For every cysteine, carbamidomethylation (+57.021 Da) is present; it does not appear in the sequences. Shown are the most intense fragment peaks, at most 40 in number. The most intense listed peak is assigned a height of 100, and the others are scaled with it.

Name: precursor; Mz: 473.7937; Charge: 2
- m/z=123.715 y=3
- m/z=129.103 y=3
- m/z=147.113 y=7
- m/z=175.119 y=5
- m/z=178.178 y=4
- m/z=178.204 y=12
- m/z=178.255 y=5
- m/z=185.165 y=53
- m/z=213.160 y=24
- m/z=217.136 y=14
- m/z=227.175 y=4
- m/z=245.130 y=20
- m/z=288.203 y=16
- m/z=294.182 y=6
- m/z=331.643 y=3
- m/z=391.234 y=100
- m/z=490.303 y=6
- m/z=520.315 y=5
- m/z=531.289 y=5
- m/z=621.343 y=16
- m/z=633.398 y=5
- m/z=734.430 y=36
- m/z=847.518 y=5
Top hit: VLIMVPFK
Estimated probability: 99%
Molecular formula: C47H79N9O9S; Precursor mass error: +0.7 ppm; Explained intensity: 82%; Bond coverage: 7 of 7; Observed mass: 945.573 Da; Stretches of unproven order: none
Peak identities: 129.10: y1-H2O, 147.11: y1, 185.17: a2, 213.16: b2, 217.14: internal IM-CO, 227.18: internal LI, 245.13: internal IM, 294.18: y2, 391.23: y3, 490.30: y4, 621.34: y5, 734.43: y6, 847.52: y7

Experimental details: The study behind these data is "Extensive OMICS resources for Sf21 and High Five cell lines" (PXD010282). Species in the dataset: Spodoptera frugiperda and Trichoplusia ni. Sample details: strain: High Five; material: cells; extract: tryptic peptides, high pH reversed-phase prefractionated; method: MaxQuant Andromeda peak list, HCD FTMS. Proteins were cut into peptides with trypsin. Peaks come from MaxQuant's processed lists, in which most multiply charged fragments are given as 1+.